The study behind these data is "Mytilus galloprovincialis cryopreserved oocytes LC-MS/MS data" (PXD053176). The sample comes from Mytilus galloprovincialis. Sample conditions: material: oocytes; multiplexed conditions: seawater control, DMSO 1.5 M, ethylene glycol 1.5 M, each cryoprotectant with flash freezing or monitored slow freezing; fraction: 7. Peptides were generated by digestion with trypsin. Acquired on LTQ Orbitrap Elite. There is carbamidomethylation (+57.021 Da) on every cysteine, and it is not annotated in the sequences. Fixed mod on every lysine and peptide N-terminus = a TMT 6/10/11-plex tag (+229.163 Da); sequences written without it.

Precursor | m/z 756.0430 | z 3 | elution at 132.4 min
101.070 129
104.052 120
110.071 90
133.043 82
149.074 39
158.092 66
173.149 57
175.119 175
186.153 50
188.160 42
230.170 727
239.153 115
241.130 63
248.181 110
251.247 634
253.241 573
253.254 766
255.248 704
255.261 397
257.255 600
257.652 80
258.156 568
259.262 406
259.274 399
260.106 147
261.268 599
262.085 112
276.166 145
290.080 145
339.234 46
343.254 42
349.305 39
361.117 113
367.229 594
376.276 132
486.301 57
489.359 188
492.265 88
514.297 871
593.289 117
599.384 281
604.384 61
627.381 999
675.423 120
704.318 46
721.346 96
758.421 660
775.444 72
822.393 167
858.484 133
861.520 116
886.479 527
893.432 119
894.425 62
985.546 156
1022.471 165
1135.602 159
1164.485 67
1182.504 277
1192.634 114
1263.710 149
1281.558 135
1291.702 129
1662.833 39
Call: HFIMQVVCEATQSTETR, probability 0.99
Mods: only the fixed ones
Calculated monoisotopic mass: 2265.1085 Da
Precursor error: -0.6 ppm
Bond coverage: 14 of 16
Protein match: Importin N-terminal domain-containing protein (MGAL_10B008018, A0A8B6EVV6)
Position in protein: 216-232
Order not fixed by the main ion series: S13-E15
What each peak is: [(627.381, "b3"), (514.297, "b2"), (230.170, "cleaved tag"), (758.421, "b4"), (367.229, "b1"), (258.156, "y2-H2O"), (886.479, "b5"), (599.384, "a3"), (1182.504, "y10"), (175.119, "y1"), (822.393, "y7"), (1022.471, "y9"), (985.546, "b6"), (260.106, "int MQ"), (290.080, "int CE"), (276.166, "y2"), (858.484, "a5"), (101.070, "imm Q"), (104.052, "imm M"), (893.432, "y8"), (593.289, "y5"), (361.117, "int CEA"), (262.085, "int CE-CO"), (721.346, "y6"), (110.071, "imm H"), (133.043, "imm C(cam)"), (257.652, "b2(2+)"), (1164.485, "y10-H2O"), (158.092, "y1-NH3"), (486.301, "a2"), (339.234, "a1"), (704.318, "y6-NH3")]